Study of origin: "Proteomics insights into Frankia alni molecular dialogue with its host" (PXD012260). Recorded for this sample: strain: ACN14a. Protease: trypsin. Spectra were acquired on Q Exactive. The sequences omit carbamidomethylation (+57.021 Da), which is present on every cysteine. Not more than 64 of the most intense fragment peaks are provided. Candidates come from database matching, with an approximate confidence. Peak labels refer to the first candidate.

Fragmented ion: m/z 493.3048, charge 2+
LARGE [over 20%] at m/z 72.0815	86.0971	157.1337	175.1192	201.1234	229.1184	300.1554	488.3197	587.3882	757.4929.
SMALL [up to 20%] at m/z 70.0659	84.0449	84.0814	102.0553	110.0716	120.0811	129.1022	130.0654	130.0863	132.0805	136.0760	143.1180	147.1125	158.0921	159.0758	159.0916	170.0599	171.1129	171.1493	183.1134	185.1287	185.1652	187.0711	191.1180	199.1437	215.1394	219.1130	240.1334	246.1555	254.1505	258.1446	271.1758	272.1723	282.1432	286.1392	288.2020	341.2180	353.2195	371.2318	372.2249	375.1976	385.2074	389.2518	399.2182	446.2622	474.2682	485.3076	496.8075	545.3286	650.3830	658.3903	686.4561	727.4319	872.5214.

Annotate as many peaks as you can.
175.1192 is y1, 288.2020 is y2, 389.2518 is y3, 488.3197 is y4, 587.3882 is y5, 686.4561 is y6, 757.4929 is y7, 872.5214 is y8, 229.1184 is b2, 300.1554 is b3, 158.0921 is y1-NH3, 271.1758 is y2-NH3, 372.2249 is y3-NH3, 282.1432 is b3-H2O, 201.1234 is a2, 143.1180 is internal AV-CO, 159.0758 is internal DA-CO, 171.1129 is internal AV, 171.1493 is internal VV-CO, 187.0711 is internal DA, 199.1437 is internal VV, 215.1394 is internal TL, 286.1392 is internal DAV, 385.2074 is internal DAVV, 72.0815 is immonium V, 86.0971 is immonium L/I

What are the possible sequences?
LDAVVVTLR
Est. probability: 99%
Also possible: none found

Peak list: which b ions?
b2 and b3.

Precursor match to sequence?
Compared with the calculated m/z (493.3057), the error amounts to -1.8 ppm.